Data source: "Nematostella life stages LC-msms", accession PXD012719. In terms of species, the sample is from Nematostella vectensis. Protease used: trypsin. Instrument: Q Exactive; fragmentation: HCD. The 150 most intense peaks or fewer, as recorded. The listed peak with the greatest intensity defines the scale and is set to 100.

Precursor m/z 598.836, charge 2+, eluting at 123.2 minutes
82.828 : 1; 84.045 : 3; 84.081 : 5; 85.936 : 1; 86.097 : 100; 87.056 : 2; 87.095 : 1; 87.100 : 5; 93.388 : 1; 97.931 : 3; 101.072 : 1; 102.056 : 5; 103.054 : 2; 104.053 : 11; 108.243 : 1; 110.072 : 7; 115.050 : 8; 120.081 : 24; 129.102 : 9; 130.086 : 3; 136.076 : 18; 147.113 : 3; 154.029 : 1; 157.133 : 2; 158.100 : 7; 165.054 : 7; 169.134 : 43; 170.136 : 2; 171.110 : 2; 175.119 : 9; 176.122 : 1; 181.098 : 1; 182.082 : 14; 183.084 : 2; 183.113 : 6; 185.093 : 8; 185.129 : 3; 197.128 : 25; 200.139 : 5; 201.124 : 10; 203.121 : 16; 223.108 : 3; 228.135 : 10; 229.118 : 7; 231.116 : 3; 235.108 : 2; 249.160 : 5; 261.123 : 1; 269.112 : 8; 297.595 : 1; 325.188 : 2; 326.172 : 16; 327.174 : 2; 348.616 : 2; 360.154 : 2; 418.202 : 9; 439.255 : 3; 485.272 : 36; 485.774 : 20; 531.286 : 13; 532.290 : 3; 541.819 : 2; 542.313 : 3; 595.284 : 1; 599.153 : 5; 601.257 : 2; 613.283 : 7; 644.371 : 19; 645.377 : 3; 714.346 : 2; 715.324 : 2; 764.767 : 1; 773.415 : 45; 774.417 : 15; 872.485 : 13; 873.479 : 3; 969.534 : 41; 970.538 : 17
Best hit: (+43.01)-ALPVEILNER
Assignment confidence: 85%
Monoisotopic mass: 1195.6561 Da
Intensity explained: 70%
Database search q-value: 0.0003
Species: Nematostella vectensis
Measured neutral mass: 1195.657 Da
Fragment matches:
* 175.119 = y1
* 418.202 = y3
* 531.286 = y4
* 644.371 = y5
* 773.415 = y6
* 872.485 = y7
* 969.534 = y8
* 485.272 = y8++
* 541.819 = y9++
* 115.050 = b1
* 228.135 = b2
* 325.188 = b3
* 87.056 = a1
* 200.139 = a2
* 169.134 = PV-CO internal
* 197.128 = PV internal
* 201.124 = VE-CO internal
* 229.118 = VE internal
* 326.172 = PVE internal
* 439.255 = LPVE internal
* 84.045 = imm. E-H2O
* 86.097 = imm. L/I
* 102.056 = imm. E
* 87.100 = imm. L/I iso1
* 170.136 = PV-CO internal iso1
* 176.122 = y1 iso1
* 327.174 = PVE internal iso1
* 485.774 = y8++ iso1
* 532.290 = y4 iso1
* 645.377 = y5 iso1
* 774.417 = y6 iso1
* 970.538 = y8 iso1